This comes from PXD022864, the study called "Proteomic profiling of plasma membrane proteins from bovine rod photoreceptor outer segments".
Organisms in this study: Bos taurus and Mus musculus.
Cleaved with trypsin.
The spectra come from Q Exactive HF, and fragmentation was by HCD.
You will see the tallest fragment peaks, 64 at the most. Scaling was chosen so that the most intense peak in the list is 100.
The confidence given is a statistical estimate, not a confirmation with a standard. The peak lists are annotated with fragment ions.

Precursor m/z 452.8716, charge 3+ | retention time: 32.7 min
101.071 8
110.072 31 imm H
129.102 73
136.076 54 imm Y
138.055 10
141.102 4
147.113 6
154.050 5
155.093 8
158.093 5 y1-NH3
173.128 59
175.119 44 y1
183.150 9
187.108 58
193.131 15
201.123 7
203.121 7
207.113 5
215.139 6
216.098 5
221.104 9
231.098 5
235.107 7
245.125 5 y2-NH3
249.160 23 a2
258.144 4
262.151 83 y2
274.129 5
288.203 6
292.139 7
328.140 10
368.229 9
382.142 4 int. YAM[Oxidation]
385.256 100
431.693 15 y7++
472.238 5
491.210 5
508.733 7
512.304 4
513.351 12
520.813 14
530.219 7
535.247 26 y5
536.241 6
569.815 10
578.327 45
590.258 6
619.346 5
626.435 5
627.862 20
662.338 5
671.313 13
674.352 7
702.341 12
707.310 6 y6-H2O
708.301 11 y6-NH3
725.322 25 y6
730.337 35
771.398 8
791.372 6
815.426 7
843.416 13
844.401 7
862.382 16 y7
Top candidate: IYAM[Oxidation]HW[Trp->Kynurenin]GTDSR
How sure: high
Alternatives: none
Modifications: oxidation on M4 and oxidation to kynurenine on W6
Molecular formula: C58H85N17O19S
Calculated mass: 1355.5928 Da
Mass error: +0.1 ppm
Bonds covered: 5 of 10
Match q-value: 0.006